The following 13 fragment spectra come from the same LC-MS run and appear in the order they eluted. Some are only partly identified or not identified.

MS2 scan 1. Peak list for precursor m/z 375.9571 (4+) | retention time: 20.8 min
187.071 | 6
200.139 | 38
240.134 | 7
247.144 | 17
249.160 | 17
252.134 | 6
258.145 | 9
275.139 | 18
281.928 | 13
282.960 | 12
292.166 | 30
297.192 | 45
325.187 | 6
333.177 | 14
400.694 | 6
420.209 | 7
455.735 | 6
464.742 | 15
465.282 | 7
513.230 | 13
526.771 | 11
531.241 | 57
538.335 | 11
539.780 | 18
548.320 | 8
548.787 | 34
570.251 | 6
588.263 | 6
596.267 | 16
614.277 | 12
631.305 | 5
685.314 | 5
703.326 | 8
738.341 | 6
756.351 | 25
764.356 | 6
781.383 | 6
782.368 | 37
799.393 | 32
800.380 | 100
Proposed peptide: unidentified

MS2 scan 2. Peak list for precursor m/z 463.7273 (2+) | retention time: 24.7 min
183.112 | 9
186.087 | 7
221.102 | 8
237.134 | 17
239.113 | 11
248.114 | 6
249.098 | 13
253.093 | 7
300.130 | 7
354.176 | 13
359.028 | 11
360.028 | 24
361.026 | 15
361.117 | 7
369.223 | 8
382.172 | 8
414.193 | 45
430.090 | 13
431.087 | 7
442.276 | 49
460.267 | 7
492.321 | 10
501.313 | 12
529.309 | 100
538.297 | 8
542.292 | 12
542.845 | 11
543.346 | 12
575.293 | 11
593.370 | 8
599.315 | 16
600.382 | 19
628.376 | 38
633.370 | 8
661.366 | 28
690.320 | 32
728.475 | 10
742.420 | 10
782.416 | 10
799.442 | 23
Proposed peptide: VHDDWVR, likely
What each peak is:
460.267 y3 +WVR
575.293 y4 +D
690.320 y5 +D
414.193 y6++ +H
237.134 b2 +VH
Apparently also in the isolation window: GAGNVSPGLR, charge 2, m/z 464.25; its peaks: b3 186.087, b4 300.130, y4 442.276, y5 529.309, y6 628.376, y7 742.420, y8 799.442

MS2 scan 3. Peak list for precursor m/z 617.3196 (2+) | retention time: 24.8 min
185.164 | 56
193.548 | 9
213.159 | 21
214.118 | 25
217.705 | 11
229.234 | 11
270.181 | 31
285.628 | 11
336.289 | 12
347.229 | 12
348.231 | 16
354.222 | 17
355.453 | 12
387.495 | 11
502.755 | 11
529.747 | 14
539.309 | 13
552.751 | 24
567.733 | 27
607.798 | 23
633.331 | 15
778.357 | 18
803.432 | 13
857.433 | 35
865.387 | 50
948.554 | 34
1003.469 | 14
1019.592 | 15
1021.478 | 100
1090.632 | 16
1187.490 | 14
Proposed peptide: unknown

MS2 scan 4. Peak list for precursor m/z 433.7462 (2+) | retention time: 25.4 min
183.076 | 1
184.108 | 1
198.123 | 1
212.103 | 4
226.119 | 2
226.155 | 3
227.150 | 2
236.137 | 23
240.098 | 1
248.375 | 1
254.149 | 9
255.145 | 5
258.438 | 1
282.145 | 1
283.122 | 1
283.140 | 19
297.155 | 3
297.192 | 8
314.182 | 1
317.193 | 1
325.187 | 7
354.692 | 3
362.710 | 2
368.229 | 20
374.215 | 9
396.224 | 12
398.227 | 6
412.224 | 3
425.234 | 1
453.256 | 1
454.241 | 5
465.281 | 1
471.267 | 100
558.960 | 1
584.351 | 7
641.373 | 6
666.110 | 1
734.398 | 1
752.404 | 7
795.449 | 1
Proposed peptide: none found

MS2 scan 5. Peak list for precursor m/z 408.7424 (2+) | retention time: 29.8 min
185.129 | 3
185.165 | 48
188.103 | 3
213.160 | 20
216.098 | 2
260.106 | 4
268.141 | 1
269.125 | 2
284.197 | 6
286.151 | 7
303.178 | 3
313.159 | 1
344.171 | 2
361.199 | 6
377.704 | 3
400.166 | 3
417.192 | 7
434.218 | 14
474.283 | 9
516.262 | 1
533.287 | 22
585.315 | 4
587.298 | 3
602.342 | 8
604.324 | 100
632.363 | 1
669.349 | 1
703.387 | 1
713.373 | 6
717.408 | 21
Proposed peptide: VLAVMQR, very likely
What each peak is:
303.178 y2 +QR
434.218 y3 +M
533.287 y4 +V
604.324 y5 +A
717.408 y6 +L
213.160 b2 +VL
284.197 b3 +A
286.151 y2-NH3
417.192 y3-NH3
516.262 y4-NH3
587.298 y5-NH3
185.165 a2
185.129 int(LA)
260.106 int(MQ)

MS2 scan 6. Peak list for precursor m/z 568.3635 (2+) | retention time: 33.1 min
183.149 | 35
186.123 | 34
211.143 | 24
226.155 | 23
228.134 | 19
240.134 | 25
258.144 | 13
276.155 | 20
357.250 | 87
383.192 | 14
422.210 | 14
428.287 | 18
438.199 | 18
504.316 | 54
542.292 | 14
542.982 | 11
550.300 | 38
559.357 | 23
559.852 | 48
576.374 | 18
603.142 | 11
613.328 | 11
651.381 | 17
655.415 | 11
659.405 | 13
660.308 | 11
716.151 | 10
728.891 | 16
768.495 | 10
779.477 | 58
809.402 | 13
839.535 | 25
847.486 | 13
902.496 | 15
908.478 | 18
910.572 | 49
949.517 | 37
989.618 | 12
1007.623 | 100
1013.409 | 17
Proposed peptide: KPAALNLAPLK, near certain
What each peak is:
357.250 y3 +PLK
428.287 y4 +A
655.415 y6 +NL
768.495 y7 +L
839.535 y8 +A
910.572 y9 +A
1007.623 y10 +P
504.316 y10++
226.155 b2 +KP
779.477 b8
989.618 b10 +PL
559.357 precursor-H2O++
559.852 precursor-NH3++
183.149 int(PL-CO)
211.143 int(PL)
228.134 int(LN)
240.134 int(PAA)

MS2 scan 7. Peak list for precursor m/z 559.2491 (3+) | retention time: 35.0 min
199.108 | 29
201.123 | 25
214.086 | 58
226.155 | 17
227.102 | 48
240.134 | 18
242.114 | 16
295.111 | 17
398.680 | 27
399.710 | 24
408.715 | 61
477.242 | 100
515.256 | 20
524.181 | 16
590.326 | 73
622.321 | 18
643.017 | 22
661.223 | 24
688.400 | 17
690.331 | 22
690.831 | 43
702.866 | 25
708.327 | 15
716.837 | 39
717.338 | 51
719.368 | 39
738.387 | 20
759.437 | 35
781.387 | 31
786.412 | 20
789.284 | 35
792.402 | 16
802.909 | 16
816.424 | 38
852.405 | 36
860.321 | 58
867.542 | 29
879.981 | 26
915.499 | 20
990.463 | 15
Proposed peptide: unidentified

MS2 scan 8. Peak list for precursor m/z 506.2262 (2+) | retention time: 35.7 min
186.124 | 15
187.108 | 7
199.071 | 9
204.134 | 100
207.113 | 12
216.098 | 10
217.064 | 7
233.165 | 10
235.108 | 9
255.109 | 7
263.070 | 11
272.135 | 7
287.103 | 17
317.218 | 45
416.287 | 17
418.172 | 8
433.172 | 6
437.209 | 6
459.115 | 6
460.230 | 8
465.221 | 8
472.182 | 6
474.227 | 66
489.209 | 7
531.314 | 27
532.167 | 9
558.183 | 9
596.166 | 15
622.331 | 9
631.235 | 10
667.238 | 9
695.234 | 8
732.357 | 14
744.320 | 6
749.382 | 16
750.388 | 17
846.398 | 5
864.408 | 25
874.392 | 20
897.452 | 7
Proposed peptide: not identified

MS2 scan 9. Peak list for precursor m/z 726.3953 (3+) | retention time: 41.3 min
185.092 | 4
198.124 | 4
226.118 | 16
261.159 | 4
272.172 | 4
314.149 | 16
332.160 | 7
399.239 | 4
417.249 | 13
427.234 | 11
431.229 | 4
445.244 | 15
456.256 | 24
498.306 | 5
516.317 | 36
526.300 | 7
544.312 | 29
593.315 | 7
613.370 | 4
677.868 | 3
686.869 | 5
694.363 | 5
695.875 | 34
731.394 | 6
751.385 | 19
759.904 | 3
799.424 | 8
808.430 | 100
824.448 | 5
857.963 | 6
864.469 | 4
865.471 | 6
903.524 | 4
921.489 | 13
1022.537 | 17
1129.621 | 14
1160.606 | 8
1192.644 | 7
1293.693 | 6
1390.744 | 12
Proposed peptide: unidentified

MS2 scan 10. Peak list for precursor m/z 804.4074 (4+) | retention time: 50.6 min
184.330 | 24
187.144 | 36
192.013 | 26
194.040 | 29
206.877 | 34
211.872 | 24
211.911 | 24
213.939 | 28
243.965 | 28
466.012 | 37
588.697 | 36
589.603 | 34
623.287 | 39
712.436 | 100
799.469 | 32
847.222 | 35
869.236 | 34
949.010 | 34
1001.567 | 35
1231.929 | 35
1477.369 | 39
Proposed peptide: not identified

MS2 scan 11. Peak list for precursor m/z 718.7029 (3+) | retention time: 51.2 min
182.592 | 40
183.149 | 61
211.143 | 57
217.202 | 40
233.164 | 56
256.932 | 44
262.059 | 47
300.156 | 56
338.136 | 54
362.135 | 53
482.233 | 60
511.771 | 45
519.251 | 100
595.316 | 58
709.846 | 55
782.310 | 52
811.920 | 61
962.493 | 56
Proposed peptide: no confident match

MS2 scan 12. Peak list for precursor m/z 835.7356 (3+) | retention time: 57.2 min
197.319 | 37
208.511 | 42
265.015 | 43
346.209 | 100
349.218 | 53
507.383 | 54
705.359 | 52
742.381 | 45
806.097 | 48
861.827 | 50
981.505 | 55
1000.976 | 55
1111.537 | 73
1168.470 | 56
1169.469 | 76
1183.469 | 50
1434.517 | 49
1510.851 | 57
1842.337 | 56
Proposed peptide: none found

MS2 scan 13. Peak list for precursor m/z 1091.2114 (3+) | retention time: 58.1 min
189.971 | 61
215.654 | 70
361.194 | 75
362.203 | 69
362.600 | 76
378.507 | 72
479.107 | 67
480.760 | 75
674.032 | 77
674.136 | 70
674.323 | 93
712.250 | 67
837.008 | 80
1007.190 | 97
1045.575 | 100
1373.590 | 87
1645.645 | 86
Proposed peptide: YVNKLNVVDVLLQQSNADFQETMNFWR, long shot
What each peak is:
361.194 y2 +WR
1373.590 y10
1045.575 b9

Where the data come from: Biological source: Thermochaetoides thermophila. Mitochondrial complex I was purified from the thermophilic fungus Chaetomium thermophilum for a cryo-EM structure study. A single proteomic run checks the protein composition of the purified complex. The digesting enzyme was trypsin. Setup: Orbitrap Fusion Lumos, HCD.